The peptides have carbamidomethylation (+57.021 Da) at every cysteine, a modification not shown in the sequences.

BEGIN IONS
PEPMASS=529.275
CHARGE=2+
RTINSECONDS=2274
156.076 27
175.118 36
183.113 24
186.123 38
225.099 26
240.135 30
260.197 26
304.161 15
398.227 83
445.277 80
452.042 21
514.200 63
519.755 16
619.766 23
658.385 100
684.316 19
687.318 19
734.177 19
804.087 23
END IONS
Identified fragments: 260.197 is y(2) | 398.227 is y(7)^2 | 445.277 is y(4) | 514.200 is b(4) | 658.385 is y(6) | 684.316 is b(6)
Peptide matches: {"FDHNVANLK": "99%"}
Modifications: none
Formula: C47H72N14O14
Theoretical neutral mass: 1056.5352 Da
Bond coverage: 6 of 8
Source protein: Apolipoprotein B-100 isoform X1 (apobb.1, A0A1S3M8X5)
Residues: 287-295
Observed mass: 1056.535 Da
Specificity: one end was not made by the enzyme
Stretches of unproven order: F1-D2, L8-K9

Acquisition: Taxonomy: Salmo salar. Experimental condition: material: blood plasma. The digesting enzyme was trypsin. The peptides were measured on Q Exactive.